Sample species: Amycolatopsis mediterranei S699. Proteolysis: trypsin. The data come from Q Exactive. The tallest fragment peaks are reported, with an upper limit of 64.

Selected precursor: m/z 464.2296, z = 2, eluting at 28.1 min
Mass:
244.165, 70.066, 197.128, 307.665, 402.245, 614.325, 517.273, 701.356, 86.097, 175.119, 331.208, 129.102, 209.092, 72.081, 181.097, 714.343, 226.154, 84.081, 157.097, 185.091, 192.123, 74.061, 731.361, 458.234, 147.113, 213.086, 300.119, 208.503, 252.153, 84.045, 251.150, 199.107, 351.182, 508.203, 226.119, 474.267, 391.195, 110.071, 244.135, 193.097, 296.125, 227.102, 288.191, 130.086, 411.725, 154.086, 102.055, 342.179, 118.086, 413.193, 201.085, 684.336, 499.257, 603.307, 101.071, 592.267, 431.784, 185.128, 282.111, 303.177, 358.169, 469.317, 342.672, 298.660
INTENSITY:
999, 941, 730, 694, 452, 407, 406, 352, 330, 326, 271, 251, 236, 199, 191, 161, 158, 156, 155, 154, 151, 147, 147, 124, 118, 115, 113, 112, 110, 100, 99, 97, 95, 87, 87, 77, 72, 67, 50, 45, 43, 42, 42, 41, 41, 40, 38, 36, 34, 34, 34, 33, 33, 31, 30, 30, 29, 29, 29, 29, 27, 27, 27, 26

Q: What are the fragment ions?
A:
- 175.119: y1
- 331.208: y3
- 402.245: y4
- 517.273: y5
- 614.325: y6
- 307.665: y6^2
- 701.356: y7
- 351.182: y7^2
- 227.102: b2
- 499.257: y5-H2O
- 298.660: y6-H2O^2
- 684.336: y7-NH3
- 342.179: y7-H2O^2
- 342.672: y7-NH3^2
- 391.195: y8-NH3^2
- 209.092: b2-H2O
- 296.125: b3-H2O
- 508.203: b5-H2O
- 102.055: a1
- 199.107: a2
- 129.102: internal-GV-CO
- 157.097: internal-GV
- 185.091: internal-PS
- 213.086: internal-PD
- 300.119: internal-SPD
- 70.066: imm. P
- 72.081: imm. V
- 84.045: imm. E-H2O

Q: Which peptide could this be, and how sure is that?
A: EPSPDAGVR
Certainty: 99%

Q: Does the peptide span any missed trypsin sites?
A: It has none.